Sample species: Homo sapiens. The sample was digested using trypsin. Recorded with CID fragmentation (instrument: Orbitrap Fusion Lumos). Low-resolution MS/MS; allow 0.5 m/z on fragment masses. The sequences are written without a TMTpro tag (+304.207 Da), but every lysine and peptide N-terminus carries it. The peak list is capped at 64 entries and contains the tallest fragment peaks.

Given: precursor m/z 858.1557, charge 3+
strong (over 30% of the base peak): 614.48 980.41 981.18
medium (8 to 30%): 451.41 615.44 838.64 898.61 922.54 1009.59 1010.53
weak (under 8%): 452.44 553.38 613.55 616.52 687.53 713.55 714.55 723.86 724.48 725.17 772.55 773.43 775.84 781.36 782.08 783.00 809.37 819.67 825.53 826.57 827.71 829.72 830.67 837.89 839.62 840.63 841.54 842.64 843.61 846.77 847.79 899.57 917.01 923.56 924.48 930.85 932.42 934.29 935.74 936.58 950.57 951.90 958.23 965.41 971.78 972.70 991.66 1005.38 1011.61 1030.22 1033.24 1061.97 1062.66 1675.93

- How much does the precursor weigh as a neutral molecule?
  2571.445 Da = 3 × (m/z − 1.00728).

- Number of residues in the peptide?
  17 residues in total.

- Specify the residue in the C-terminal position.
  That is lysine (K).

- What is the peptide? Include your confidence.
  LEFDLSPLNLDIGQVYK
Probability correct: 99%
Lower-ranked matches: none found

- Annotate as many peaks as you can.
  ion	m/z
y1	451.41
y1 M+1	452.44
y2	614.48
y2 M+1	615.44
y3	713.55
y3 M+1	714.55
y4	841.54
y5	898.61
y5 M+1	899.57
b5	922.54
b5 M+1	923.56
b15++	980.41
b6-H2O	991.66
b6	1009.59
b6 M+1	1010.53

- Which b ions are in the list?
  b5, b6 and b15.

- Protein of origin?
  L-aminoadipate-semialdehyde dehydrogenase-phosphopantetheinyl transferase (AASDHPPT, Q9NRN7), residues 198 to 214.

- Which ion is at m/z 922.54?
  Ion b5 is the peak at m/z 922.54: the first 5 residues (LEFDL), charge 1+.